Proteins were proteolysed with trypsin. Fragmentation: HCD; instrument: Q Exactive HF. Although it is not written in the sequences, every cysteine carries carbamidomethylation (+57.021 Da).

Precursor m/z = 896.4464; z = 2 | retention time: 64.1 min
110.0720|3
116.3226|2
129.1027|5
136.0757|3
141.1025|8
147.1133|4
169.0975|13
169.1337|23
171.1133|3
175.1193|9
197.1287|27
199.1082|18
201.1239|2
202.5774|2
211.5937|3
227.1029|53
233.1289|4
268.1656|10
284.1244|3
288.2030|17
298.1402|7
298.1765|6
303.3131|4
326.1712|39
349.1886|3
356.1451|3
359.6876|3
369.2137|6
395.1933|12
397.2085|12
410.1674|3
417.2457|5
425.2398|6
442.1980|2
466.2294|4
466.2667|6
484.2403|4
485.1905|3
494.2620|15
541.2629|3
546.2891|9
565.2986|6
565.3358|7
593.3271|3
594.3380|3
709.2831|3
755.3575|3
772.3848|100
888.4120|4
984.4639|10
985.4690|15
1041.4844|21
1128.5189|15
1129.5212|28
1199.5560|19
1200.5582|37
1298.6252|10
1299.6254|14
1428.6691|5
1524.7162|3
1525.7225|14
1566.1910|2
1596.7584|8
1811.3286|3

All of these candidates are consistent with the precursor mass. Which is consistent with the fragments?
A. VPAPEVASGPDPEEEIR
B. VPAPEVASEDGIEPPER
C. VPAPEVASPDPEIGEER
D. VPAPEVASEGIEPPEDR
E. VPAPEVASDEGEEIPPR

Answer: A (VPAPEVASGPDPEEEIR).

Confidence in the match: 99%
Fragment assignments: 175.1193 -> y(1) | 288.2030 -> y(2) | 417.2457 -> y(3) | 546.2891 -> y(4) | 772.3848 -> y(6) | 984.4639 -> y(8) | 1041.4844 -> y(9) | 1128.5189 -> y(10) | 1199.5560 -> y(11) | 1298.6252 -> y(12) | 1524.7162 -> y(14) | 197.1287 -> b(2) | 268.1656 -> b(3) | 494.2620 -> b(5) | 593.3271 -> b(6) | 755.3575 -> y(6)-NH3 | 169.1337 -> a(2) | 466.2667 -> a(5) | 565.3358 -> a(6) | 141.1025 -> int(PA-CO) | 169.0975 -> int(PA) | 171.1133 -> int(VA) | 199.1082 -> int(PE-CO) | 227.1029 -> int(PE) | 298.1402 -> int(APE) | 326.1712 -> int(PEV) | 356.1451 -> int(PEE) | 395.1933 -> int(PAPE) | 397.2085 -> int(APEV) | 484.2403 -> int(PEVAS) | 485.1905 -> int(PEEE) | 541.2629 -> int(PEVASG) | 565.2986 -> int(PAPEVA) | 1299.6254 -> y(12) 13C